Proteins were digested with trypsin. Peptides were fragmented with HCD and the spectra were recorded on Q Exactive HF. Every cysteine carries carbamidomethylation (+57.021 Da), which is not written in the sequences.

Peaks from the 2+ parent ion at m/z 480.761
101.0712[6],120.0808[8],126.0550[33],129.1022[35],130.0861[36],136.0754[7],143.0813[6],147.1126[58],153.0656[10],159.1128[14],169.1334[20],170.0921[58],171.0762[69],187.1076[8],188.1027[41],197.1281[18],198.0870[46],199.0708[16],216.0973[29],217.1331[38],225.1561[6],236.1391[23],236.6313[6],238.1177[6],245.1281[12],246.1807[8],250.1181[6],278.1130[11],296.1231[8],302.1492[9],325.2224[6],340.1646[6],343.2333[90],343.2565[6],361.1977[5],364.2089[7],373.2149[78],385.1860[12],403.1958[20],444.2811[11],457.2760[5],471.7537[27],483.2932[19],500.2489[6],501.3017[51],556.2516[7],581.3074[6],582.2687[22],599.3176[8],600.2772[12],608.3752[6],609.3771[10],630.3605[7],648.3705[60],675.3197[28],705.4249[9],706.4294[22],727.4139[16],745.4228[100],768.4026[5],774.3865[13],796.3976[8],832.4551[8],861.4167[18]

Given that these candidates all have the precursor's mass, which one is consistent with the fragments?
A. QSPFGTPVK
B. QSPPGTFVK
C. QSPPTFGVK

QSPFGTPVK (A). Number of matched b and y ions: 10 for A, 7 for B and 7 for C.

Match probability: 0.99
Assigned peaks:
101.0712	a1
120.0808	Imm-F
129.1022	y1-18
130.0861	y1-17
147.1126	y1
169.1334	int(PV-28)
188.1027	a2
197.1281	int(PV)
198.0870	b2-18
199.0708	b2-17
216.0973	b2
217.1331	int(PF-28)
245.1281	int(PF)
246.1807	y2
296.1231	b3-17
302.1492	int(PFG)
325.2224	y3-18
343.2333	y3
364.2089	y7-18^2
373.2149	y7^2
403.1958	int(PFGT)
444.2811	y4
471.7537	precursor-18^2
483.2932	y5-18
500.2489	int(PFGTP)
501.3017	y5
599.3176	int(PFGTPV)
600.2772	b6-18
630.3605	y6-18
648.3705	y6
727.4139	y7-18
745.4228	y7
796.3976	b8-18
832.4551	y8